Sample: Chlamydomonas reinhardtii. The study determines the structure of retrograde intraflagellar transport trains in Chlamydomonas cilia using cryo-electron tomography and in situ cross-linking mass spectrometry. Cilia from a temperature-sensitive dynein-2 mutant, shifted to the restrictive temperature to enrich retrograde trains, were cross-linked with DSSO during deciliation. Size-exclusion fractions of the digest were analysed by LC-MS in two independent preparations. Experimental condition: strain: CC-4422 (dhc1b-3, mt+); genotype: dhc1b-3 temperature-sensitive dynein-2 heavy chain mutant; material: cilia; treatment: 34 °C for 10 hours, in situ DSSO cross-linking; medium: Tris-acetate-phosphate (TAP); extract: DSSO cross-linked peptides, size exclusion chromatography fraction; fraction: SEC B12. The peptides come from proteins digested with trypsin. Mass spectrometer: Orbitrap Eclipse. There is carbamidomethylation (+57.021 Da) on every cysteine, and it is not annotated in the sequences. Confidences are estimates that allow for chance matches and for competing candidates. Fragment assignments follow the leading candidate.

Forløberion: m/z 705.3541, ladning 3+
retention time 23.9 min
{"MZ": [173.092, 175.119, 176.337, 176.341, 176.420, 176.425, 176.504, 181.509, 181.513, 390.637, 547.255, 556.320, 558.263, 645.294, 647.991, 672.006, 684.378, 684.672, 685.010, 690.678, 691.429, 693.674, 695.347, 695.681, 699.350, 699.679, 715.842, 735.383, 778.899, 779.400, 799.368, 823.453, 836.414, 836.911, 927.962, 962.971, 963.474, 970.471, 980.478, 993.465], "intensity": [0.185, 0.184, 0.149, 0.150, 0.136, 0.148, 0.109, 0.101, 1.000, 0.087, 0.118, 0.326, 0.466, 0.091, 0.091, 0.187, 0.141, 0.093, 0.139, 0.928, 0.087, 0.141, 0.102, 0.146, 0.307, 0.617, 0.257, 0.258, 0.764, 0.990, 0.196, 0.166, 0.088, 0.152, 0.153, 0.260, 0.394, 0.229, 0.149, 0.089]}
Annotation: y15 2+ M+1 at 779.400 | y15 2+ at 778.899 | prec-NH3 3+ at 699.679 | b6 at 558.263 | y19-NH3 2+ M+1 at 963.474 | y6 at 556.320 | prec-H2O 3+ at 699.350 | y19-NH3 2+ at 962.971 | y14 2+ at 735.383 | b14 2+ at 715.842 | b20 2+ at 970.471 | b9 at 799.368 | b2 at 173.092 | y1 at 175.119 | y8-NH3 at 823.453 | y16 2+ M+1 at 836.911 | y7 at 684.378 | b12-H2O 2+ at 547.255 | y19 3+ at 647.991 | b7 at 645.294 | y16 2+ at 836.414
Sequences that fit: {"TAGGRDSPGPNTYRQPGGIGR": 0.90}
Formula: C87H140N32O30
Calculated mass: 2113.0413 Da
Mass error: -0.4 ppm
Backbone bonds with an ion: 8 of 20
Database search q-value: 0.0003
From protein: Uncharacterized protein (CHLRE_06g261900v5, A8HXB8)
Species: Chlamydomonas reinhardtii
Precursor neutral mass: 2113.040 Da
Order not fixed by the main ion series: T1-A2, G3-R5, P8-G9, P10-R14, P16-G20